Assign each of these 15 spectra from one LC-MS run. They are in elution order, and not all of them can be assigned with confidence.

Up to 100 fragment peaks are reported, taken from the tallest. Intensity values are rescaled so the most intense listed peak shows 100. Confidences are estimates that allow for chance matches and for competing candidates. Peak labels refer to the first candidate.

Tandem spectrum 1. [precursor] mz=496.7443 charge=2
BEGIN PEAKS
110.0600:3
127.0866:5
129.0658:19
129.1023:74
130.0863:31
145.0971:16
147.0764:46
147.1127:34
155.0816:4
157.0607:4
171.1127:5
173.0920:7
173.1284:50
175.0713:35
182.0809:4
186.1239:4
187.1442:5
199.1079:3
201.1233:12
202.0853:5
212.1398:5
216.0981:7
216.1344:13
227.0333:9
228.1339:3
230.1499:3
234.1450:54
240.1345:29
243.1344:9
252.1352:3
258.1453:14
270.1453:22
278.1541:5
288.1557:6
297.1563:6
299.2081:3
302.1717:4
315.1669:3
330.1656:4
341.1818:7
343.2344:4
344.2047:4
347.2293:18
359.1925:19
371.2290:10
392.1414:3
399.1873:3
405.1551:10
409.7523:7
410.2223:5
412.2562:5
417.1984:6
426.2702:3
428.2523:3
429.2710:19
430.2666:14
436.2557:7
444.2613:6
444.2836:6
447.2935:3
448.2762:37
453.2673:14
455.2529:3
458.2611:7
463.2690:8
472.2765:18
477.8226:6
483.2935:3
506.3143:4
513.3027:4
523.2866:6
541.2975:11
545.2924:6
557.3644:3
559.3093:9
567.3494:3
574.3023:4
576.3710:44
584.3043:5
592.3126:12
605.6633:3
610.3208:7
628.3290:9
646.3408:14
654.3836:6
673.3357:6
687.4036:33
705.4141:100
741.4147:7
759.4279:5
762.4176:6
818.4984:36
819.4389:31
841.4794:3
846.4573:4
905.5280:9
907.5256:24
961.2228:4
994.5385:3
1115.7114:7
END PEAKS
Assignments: none made
Candidate: no confident match
Some peaks fit a peptide that may have been co-isolated: SSIEKTISK, charge 2, m/z 496.78; its peaks: y1 147.1127, b2 175.0713, y2 234.1450, b3 288.1557, y3 347.2293, b4 417.1984, y4 448.2762, b5 545.2924, y5 576.3710, b6 646.3408, y6 705.4141, b7 759.4279, y7 818.4984, b8 846.4573, y8 905.5280

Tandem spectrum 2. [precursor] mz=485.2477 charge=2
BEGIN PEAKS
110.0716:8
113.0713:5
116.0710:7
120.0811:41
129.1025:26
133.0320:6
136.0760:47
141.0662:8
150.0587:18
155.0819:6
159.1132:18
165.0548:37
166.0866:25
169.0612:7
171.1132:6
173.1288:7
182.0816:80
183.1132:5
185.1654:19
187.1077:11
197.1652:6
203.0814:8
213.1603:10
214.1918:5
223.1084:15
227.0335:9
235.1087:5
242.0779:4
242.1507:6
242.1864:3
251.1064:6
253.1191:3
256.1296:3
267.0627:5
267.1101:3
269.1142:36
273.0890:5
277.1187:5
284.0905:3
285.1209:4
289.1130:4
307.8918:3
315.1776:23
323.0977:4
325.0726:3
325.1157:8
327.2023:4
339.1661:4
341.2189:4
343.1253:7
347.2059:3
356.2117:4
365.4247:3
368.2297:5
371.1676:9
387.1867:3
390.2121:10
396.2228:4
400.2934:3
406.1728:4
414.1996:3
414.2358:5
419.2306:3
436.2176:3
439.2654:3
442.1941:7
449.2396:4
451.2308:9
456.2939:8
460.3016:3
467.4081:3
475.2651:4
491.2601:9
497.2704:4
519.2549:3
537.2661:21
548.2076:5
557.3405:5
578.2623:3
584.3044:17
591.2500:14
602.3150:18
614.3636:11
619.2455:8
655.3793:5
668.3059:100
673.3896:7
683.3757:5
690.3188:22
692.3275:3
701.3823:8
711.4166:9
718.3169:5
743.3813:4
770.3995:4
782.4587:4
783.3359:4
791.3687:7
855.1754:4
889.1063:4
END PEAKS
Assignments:
182.0816  y1 +Y
269.1142  y2 +S
242.1864  b2 +KI
414.2358  b4 +GD
602.3150  b6 +TS
701.3823  b7 +V
251.1064  y2-H2O
396.2228  b4-H2O
497.2704  b5-H2O
584.3044  b6-H2O
683.3757  b7-H2O
770.3995  b8-H2O
214.1918  a2
673.3896  a7
387.1867  int(IGDT)
136.0760  immonium Y
Candidate: KIGDTSVSY
How sure: strong

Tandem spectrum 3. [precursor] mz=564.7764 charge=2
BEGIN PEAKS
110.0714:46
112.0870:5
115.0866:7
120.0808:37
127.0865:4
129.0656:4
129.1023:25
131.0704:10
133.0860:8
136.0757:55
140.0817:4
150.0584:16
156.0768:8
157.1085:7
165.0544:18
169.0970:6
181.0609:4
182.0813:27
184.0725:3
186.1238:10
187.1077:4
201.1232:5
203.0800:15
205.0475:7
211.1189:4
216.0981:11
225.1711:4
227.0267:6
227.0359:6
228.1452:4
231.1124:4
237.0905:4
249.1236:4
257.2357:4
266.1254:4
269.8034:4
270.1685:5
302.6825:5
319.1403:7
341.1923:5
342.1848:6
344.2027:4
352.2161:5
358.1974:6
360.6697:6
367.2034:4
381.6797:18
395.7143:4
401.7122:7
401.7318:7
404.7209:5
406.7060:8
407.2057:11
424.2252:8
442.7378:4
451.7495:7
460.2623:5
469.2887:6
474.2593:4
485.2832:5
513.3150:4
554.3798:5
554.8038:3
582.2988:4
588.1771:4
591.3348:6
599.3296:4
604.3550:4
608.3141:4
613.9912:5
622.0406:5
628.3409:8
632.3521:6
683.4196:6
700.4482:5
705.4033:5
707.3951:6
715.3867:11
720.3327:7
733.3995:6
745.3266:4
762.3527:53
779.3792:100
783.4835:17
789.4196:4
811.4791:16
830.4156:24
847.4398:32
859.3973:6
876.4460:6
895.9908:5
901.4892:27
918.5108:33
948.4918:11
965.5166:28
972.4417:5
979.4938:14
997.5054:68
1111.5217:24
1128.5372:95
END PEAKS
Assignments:
150.0584  y1 +M
237.0905  y2 +S
972.4417  y8
407.2057  b3 +RSY
779.3792  b6 +RTD
979.4938  b8 +IS
762.3527  b6-NH3
381.6797  b6-NH3++
112.0870  immonium R-NH3
136.0757  immonium Y
Candidate: RSYRTDISM
How sure: moderate
Likely also present: RAKEFTNVY, charge 2, m/z 564.30; its peaks: y1 182.0813, b2 228.1452, b4 485.2832, b5 632.3521, b6 733.3995, b7 847.4398

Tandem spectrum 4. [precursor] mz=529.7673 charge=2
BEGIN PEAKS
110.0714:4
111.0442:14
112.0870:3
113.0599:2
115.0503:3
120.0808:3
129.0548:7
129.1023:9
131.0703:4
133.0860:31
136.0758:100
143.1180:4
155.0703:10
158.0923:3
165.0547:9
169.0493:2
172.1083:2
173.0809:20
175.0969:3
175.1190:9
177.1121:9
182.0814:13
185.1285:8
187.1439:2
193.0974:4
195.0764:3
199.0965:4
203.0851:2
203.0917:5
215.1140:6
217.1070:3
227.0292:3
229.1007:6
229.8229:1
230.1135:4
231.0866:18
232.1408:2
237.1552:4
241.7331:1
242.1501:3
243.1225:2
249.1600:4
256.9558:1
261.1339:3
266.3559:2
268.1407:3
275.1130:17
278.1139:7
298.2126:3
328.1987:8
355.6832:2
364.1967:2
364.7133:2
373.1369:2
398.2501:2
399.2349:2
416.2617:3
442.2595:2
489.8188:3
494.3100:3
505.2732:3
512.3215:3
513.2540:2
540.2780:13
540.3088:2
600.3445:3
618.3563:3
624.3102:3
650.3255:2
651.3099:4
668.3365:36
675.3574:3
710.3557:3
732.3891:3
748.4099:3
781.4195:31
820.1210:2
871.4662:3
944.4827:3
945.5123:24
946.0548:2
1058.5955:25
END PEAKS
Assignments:
182.0814  y1 +Y
540.2780  y4 +RTT
668.3365  y5 +Q
781.4195  y6 +L
944.4827  y7 +Y
115.0503  b2 +GG
278.1139  b3 +Y
675.3574  b6 +LQR
650.3255  y5-H2O
651.3099  y5-NH3
398.2501  int(LQR)
112.0870  immonium R-NH3
136.0758  immonium Y
Candidate: GGYLQRTTY
How sure: very strong

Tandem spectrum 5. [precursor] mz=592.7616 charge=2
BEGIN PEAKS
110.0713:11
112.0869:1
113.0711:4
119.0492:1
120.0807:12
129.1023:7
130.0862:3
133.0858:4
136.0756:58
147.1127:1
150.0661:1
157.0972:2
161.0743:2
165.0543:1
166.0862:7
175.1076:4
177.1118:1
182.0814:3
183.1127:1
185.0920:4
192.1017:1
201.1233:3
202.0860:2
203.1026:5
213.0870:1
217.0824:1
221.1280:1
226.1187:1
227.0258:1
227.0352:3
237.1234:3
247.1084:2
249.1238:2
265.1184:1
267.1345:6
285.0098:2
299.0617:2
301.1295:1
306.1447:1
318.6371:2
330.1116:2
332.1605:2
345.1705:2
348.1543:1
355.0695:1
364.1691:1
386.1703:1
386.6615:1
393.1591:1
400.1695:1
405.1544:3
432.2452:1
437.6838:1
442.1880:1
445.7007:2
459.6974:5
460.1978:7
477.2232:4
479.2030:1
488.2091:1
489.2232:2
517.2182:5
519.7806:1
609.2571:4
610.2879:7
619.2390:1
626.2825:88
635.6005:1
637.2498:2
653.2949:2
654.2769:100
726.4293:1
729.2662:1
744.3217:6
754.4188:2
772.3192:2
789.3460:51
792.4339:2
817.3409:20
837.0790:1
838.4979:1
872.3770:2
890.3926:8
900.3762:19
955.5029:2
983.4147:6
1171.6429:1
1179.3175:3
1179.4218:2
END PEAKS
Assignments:
166.0862  y1 +F
267.1345  y2 +T
345.1705  b3 +GMR
460.1978  b4 +D
517.2182  b5 +G
654.2769  b6 +H
817.3409  b7 +Y
459.6974  b8++ +T
249.1238  y2-H2O
442.1880  b4-H2O
637.2498  b6-NH3
318.6371  b6-H2O++
400.1695  b7-H2O++
900.3762  b8-H2O
161.0743  a2
489.2232  a5
626.2825  a6
789.3460  a7
175.1076  int(TT-CO)
185.0920  int(TT-H2O)
203.1026  int(TT)
237.1234  int(YT-CO)
247.1084  int(YT-H2O)
265.1184  int(YT)
301.1295  int(HY)
110.0713  immonium H
112.0869  immonium R-NH3
120.0807  immonium F
136.0756  immonium Y
Candidate: GMRDGHYTTF
How sure: very strong

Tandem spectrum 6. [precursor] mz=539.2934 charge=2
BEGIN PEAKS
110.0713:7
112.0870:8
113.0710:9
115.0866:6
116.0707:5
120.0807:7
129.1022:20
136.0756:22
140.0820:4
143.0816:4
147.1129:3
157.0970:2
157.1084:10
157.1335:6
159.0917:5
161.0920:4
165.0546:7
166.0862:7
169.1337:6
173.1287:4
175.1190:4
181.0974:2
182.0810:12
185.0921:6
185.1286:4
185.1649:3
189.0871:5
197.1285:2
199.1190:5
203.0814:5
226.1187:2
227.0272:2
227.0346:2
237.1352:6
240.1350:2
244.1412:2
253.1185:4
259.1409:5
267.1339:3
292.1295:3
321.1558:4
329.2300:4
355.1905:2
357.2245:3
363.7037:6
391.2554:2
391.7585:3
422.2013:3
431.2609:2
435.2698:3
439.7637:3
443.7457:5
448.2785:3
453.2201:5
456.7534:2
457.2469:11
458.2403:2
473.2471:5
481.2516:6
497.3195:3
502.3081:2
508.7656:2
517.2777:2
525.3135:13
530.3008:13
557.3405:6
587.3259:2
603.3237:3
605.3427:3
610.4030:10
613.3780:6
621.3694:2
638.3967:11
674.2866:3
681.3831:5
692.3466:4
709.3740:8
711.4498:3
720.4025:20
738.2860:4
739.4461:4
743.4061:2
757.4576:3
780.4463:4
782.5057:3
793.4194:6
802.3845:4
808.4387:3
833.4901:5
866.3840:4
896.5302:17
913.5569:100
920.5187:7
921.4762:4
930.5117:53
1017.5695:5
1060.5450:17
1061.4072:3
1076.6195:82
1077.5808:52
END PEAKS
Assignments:
166.0862  y1 +F
253.1185  y2 +S
605.3427  y5 +PRV
793.4194  y7 +ST
921.4762  y8 +Q
473.2471  b4
363.7037  b6++ +PR
456.7534  b8++ +VS
587.3259  y5-H2O
709.3740  b6-NH3
355.1905  b6-NH3++
808.4387  b7-NH3
1077.5808  parent
112.0870  immonium R-NH3
120.0807  immonium F
Candidate: RQSTPRVSF
How sure: strong

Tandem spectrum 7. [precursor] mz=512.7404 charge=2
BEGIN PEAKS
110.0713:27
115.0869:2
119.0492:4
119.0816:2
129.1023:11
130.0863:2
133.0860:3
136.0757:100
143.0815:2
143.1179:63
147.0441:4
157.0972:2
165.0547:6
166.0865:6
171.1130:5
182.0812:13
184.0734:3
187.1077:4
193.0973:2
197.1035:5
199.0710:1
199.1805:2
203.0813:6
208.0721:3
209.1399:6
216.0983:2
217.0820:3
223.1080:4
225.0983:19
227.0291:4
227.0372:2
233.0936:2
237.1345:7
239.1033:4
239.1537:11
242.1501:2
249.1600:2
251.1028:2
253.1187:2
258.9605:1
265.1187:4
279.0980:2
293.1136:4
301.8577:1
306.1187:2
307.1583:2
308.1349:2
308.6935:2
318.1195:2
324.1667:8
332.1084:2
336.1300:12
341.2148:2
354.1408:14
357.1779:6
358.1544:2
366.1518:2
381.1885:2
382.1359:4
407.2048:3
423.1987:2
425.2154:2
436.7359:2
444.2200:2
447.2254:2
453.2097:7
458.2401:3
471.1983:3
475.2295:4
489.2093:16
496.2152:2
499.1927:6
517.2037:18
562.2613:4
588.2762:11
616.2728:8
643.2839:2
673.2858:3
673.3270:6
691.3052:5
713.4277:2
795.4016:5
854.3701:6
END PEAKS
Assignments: none made
Candidate: no reliable match

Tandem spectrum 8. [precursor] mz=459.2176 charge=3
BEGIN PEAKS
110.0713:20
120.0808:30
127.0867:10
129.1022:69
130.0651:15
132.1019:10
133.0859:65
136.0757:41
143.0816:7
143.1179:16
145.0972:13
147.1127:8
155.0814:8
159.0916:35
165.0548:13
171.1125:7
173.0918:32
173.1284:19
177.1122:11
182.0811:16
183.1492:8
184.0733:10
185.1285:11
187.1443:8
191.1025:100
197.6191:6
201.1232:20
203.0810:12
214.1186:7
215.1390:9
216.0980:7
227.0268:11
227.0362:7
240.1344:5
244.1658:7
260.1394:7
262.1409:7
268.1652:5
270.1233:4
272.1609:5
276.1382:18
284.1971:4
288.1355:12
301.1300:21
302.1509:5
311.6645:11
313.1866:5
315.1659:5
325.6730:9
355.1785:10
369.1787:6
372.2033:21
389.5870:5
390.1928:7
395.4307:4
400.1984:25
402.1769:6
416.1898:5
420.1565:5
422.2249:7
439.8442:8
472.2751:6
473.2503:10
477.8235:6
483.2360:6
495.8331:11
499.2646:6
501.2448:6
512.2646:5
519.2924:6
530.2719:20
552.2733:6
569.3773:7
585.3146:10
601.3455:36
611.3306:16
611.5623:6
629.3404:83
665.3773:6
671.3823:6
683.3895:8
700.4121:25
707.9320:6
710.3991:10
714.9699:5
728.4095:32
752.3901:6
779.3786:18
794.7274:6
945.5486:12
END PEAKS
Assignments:
182.0811  y1 +Y
422.2249  b3 +RQH
276.1382  b4++ +E
325.6730  b5++ +V
779.3786  b6 +E
390.1928  b6++
483.2360  b7++ +W
110.0713  immonium H
136.0757  immonium Y
159.0916  immonium W
Candidate: RQHEVEWQTY
How sure: strong

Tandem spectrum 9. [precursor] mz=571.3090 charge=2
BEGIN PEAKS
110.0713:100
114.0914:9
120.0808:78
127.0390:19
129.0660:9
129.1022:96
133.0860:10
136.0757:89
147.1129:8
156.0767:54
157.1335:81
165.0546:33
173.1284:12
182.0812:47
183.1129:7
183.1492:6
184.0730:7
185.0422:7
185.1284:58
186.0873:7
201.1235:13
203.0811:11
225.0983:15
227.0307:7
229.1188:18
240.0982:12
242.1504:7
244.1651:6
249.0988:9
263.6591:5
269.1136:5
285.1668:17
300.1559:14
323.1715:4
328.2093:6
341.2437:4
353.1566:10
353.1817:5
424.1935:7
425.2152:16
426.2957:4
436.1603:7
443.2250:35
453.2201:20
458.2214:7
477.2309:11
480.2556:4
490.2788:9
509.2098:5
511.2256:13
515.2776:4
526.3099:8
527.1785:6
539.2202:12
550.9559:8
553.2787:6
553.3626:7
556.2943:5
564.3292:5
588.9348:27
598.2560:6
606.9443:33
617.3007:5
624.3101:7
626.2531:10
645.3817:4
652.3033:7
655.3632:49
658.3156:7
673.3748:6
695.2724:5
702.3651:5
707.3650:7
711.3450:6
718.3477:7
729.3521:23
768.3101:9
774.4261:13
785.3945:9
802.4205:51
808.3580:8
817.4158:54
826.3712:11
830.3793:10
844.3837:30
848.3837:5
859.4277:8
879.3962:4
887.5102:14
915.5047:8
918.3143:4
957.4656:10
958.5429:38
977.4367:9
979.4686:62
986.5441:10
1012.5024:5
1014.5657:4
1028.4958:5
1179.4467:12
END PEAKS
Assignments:
156.0767  y1 +H
285.1668  b2 +RQ
526.3099  b4 +IQ
263.6591  b4++
673.3748  b5 +F
802.4205  b6 +E
915.5047  b7 +I
986.5441  b8 +A
655.3632  b5-H2O
785.3945  b6-NH3
645.3817  a5
774.4261  a6
887.5102  a7
958.5429  a8
110.0713  immonium H
120.0808  immonium F
Candidate: RQIQFEIAH
How sure: moderate

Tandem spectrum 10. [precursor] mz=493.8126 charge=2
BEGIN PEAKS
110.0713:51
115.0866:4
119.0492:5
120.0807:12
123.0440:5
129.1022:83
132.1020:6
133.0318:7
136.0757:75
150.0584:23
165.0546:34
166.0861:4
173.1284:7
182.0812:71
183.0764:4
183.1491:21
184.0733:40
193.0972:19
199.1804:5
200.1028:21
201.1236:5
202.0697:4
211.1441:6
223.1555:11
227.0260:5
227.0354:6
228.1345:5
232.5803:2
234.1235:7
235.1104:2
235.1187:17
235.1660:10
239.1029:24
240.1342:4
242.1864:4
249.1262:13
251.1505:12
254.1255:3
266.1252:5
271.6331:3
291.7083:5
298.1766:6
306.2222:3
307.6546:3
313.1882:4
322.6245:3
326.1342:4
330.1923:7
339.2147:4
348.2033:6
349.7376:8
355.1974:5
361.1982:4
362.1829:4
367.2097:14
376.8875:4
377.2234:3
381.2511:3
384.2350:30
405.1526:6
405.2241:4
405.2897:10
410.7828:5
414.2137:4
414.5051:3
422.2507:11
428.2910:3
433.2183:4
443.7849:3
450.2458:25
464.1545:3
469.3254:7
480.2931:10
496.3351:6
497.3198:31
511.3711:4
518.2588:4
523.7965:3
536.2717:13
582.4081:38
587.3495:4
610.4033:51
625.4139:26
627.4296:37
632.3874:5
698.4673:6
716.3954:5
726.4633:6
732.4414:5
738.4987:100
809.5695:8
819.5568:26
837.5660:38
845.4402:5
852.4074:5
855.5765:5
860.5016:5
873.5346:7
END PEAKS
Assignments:
150.0584  y1 +M
249.1262  y2 +V
377.2234  y3 +K
873.5346  y7
228.1345  b2 +IN
384.2350  b3 +R
497.3198  b4 +I
610.4033  b5 +I
738.4987  b6 +K
837.5660  b7 +V
367.2097  b3-NH3
480.2931  b4-NH3
819.5568  b7-H2O
469.3254  a4
582.4081  a5
809.5695  a7
511.3711  int(RIIK)
Candidate: INRIIKVM
How sure: strong
Likely also present: AQLHPLSGY, charge 2, m/z 493.26; its peaks: y1 182.0812, b2 200.1028, y2 239.1029, b3 313.1882, y3 326.1342, b4 450.2458, y5 536.2717

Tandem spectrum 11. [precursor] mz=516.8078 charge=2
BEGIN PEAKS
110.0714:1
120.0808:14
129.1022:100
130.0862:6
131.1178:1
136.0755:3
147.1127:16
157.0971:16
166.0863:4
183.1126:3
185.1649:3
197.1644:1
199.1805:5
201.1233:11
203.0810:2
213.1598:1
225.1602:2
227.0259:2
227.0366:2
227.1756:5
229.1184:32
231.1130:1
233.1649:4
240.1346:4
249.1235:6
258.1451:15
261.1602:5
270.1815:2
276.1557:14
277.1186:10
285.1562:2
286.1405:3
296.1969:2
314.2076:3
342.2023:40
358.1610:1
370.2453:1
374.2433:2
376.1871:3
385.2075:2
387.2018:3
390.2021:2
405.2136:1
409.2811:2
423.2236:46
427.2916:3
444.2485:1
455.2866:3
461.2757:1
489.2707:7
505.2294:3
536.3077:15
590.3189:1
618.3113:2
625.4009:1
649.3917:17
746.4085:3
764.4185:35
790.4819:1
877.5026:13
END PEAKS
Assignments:
166.0863  y1 +F
423.2236  y3 +EK
536.3077  y4 +L
649.3917  y5 +L
157.0971  b2 +GV
270.1815  b3 +I
405.2136  y3-H2O
746.4085  y6-NH3
129.1022  a2
185.1649  int(VI-CO)
199.1805  int(LL-CO)
213.1598  int(VI)
227.1756  int(LL)
240.1346  int(EK-H2O)
258.1451  int(EK)
120.0808  immonium F
Candidate: GVINLLEKF
How sure: strong

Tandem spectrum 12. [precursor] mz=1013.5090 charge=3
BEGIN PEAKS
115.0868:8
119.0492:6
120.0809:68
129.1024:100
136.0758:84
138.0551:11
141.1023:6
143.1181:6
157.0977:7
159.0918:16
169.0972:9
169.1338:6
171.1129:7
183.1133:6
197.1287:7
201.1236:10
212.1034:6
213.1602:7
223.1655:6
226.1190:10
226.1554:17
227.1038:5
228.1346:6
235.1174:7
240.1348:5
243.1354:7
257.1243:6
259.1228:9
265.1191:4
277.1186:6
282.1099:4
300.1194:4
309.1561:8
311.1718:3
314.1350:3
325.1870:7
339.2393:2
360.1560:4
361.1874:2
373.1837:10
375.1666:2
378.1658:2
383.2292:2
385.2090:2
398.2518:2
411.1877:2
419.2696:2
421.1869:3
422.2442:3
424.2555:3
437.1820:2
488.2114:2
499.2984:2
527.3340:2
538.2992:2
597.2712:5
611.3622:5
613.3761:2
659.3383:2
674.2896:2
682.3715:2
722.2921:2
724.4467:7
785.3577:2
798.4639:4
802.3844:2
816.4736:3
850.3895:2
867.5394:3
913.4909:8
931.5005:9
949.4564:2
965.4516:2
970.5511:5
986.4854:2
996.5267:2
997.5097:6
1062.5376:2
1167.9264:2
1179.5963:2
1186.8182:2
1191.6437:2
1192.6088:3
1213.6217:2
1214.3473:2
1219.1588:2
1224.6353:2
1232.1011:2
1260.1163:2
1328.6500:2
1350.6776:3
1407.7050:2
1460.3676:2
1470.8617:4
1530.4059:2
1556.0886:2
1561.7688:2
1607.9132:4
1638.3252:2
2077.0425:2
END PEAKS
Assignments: none made
Candidate: unknown

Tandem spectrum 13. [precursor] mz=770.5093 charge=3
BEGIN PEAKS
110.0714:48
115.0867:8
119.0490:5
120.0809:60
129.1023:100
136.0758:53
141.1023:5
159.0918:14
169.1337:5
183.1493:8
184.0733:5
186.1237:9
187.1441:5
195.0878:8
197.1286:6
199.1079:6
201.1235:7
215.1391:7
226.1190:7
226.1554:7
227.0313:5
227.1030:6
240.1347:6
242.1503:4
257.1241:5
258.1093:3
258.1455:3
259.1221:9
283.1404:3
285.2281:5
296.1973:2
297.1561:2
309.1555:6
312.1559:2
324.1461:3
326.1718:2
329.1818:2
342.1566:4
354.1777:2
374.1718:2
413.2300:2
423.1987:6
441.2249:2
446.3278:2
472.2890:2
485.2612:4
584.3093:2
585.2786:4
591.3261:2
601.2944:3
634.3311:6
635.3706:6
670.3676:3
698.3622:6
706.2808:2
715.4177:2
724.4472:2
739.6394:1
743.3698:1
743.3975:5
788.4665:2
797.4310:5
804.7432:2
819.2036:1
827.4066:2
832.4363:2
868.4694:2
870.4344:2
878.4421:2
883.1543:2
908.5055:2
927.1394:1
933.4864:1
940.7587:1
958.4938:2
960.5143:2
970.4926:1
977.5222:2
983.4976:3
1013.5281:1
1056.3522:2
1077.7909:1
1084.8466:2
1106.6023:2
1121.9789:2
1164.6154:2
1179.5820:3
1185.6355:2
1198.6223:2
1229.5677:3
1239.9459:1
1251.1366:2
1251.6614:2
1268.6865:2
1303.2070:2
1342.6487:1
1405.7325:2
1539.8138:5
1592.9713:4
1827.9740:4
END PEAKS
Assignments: none made
Candidate: unassigned

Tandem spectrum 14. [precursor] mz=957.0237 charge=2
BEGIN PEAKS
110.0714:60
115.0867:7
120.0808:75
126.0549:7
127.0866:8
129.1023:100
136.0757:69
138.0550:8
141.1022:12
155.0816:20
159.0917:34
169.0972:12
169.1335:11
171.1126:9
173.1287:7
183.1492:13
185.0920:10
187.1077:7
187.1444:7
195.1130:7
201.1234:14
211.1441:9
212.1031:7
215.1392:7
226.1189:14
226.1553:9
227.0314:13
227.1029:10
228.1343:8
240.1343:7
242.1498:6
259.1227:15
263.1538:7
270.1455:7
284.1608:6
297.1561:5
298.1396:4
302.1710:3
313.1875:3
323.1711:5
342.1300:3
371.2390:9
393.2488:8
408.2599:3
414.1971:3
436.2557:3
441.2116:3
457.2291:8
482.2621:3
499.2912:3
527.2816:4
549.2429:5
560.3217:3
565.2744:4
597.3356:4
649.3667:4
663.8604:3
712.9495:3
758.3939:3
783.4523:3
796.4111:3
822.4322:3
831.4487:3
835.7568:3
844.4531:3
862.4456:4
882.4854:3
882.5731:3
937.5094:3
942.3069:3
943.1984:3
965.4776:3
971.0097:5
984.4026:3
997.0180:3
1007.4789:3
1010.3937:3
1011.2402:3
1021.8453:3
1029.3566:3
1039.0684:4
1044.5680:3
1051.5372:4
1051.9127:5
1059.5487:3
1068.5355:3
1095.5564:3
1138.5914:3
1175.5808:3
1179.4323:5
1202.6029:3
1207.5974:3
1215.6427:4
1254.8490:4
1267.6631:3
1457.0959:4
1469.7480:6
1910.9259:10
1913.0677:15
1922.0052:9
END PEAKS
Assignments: none made
Candidate: not identified

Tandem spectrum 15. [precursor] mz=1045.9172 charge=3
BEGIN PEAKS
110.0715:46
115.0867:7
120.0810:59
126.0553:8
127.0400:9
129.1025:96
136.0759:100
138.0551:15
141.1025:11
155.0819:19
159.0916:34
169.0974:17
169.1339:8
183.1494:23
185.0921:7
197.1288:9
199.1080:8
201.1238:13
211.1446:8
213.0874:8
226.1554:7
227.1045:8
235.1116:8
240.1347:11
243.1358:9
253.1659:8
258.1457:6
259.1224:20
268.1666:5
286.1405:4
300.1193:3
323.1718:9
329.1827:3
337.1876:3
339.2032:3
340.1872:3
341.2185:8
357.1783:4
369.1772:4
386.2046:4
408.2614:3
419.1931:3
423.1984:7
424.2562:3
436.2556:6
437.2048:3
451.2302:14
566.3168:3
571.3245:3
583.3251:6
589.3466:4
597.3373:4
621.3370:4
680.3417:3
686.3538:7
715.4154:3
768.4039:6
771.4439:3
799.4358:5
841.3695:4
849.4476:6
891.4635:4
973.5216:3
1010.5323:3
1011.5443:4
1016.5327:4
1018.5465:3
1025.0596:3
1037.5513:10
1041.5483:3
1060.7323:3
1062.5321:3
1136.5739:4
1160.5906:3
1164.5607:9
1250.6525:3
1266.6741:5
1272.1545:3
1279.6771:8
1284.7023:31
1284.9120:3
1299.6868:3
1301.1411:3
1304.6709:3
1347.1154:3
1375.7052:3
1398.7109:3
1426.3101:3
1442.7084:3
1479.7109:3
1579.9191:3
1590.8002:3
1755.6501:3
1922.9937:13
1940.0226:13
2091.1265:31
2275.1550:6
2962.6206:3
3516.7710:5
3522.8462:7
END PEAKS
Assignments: none made
Candidate: no confident match

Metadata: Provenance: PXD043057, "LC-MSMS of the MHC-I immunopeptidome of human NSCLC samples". Organism of origin: Homo sapiens. The sample: material: lung tumor tissue; clinical group: non-small cell lung carcinoma; extract: MHC class I immunoprecipitation (W6/32), eluted peptides. Prep note: protease digestion skipped. What were the spectra measured on? orbitrap.